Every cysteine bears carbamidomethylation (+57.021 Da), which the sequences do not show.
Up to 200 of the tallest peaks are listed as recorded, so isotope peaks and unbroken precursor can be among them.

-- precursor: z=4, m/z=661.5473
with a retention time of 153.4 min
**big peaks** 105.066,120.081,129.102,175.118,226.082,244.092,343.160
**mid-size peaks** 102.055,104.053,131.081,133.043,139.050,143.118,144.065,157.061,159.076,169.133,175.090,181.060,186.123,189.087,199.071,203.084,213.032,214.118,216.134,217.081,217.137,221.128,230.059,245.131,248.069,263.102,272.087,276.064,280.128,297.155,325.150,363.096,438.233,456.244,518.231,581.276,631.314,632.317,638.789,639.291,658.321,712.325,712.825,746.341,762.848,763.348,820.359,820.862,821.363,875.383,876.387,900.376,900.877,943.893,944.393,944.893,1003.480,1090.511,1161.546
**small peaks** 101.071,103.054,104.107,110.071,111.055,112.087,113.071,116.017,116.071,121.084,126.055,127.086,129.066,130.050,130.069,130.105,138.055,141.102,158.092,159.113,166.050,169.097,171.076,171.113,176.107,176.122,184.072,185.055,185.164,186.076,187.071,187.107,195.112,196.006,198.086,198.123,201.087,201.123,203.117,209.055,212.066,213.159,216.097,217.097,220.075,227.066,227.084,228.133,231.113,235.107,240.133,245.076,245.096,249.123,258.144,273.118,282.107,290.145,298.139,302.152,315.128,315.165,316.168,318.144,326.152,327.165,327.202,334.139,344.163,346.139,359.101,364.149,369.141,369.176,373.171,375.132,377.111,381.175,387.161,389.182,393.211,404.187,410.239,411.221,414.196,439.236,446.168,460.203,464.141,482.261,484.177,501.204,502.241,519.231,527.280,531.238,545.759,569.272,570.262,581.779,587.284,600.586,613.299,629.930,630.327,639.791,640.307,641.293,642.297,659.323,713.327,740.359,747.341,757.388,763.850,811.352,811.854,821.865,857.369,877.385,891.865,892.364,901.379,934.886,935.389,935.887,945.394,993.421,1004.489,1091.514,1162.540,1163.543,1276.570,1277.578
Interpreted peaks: 175.118: y1 +R | 290.145: y2 +D | 404.187: y3 +N | 518.231: y4 +N | 631.314: y5 +I | 746.341: y6 +D | 875.383: y7 +E | 1003.480: y8 +K | 502.241: y8^2+ | 1090.511: y9 +S | 545.759: y9^2+ | 1161.546: y10 +A | 581.276: y10^2+ | 1276.570: y11 +D | 638.789: y11^2+ | 712.325: y12^2+ +F | 762.848: y13^2+ +T | 820.359: y14^2+ +D | 900.376: y15^2+ +C | 600.586: y15^3+ | 943.893: y16^2+ +S | 993.421: y17^2+ +V | 244.092: b2 +EN | 343.160: b3 +V | 456.244: b4 +L | 587.284: b5 +M | 658.321: b6 +A | 757.388: b7 +V | 158.092: y1-NH3 | 273.118: y2-NH3 | 387.161: y3-NH3 | 501.204: y4-NH3 | 613.299: y5-H2O | 857.369: y7-H2O | 811.352: y14-H2O^2+ | 811.854: y14-NH3^2+ | 891.865: y15-NH3^2+ | 934.886: y16-H2O^2+ | 226.082: b2-H2O | 227.066: b2-NH3 | 325.150: b3-H2O | 438.233: b4-H2O | 569.272: b5-H2O | 570.262: b5-NH3 | 640.307: b6-H2O | 641.293: b6-NH3 | 740.359: b7-NH3 | 102.055: a1 | 216.097: a2 | 315.165: a3 | 630.327: a6 | 131.081: int. AS-CO | 143.118: int. AV-CO | 159.076: int. AS | 159.113: int. VS-CO | 169.097: int. VS-H2O | 171.113: int. AV | 175.090: int. MA-CO | 185.164: int. VL-CO | 186.123: int. NV-CO | 187.071: int. DA | 187.107: int. VS | 189.087: int. DT-CO | 198.123: int. SK-H2O | 199.071: int. DT-H2O | 203.084: int. MA | 213.159: int. VL | 214.118: int. NV | 216.134: int. SK | 217.081: int. DT | 217.137: int. LM-CO | 220.075: int. SC-CO | 221.128: int. TF-CO | 228.133: int. IN | 230.059: int. SC-H2O | 231.113: int. TF-H2O | 235.107: int. FD-CO | 240.133: int. KE-H2O | 245.076: int. ED | 245.131: int. LM | 248.069: int. SC | 249.123: int. TF | 258.144: int. KE | 263.102: int. FD | 276.064: int. CD | 302.152: int. MAV | 316.168: int. LMA | 327.202: int. NVL | 334.139: int. FDA | 346.139: int. DTF-H2O | 359.101: int. CDT-H2O | 363.096: int. SCD | 364.149: int. DTF | 373.171: int. KED | 377.111: int. CDT | 389.182: int. MAVS | 460.203: int. SKED | 464.141: int. SCDT | 104.053: immonium M | 112.087: immonium R-NH3 | 120.081: immonium F | 133.043: immonium C(cam) | 121.084: immonium F iso1 | 176.122: y1 iso1 | 227.084: b2-H2O iso1 | 245.096: b2 iso1 | 326.152: b3-H2O iso1 | 344.163: b3 iso1 | 439.236: b4-H2O iso1 | 519.231: y4 iso1 | 581.779: y10^2+ iso1 | 632.317: y5 iso1 | 639.291: y11^2+ iso1 | 639.791: y11^2+ iso2 | 642.297: b6-NH3 iso1 | 659.323: b6 iso1 | 712.825: y12^2+ iso1 | 713.327: y12^2+ iso2 | 747.341: y6 iso1 | 763.348: y13^2+ iso1 | 763.850: y13^2+ iso2 | 820.862: y14^2+ iso1 | 821.363: y14^2+ iso2 | 821.865: y14^2+ iso3 | 876.387: y7 iso1 | 877.385: y7 iso2 | 892.364: y15-NH3^2+ iso1 | 900.877: y15^2+ iso1 | 901.379: y15^2+ iso2 | 935.389: y16-H2O^2+ iso1 | 935.887: y16-H2O^2+ iso2 | 944.393: y16^2+ iso1 | 944.893: y16^2+ iso2 | 945.394: y16^2+ iso3 | 1004.489: y8 iso1 | 1091.514: y9 iso1 | 1162.540: y10 iso1 | 1163.543: y10 iso2 | 1277.578: y11 iso1
Best match: ENVLMAVSCDTFDASKEDINNDR
Confidence: secure, 99%
Formula: C107H171N31O43S2; Intensity explained: 77%; Backbone bonds with an ion: 21 of 22; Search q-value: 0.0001; Neutral mass: 2642.160 Da

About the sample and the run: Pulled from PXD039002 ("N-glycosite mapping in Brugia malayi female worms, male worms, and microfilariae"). Sampled organism(s): Brugia malayi. Recorded for this sample: material: whole worms; time: adult male; treatment: PNGase F deglycosylation in 18O water; extract: total tryptic peptides (no enrichment). The proteins underwent trypsin digestion. Spectrometer: Q Exactive.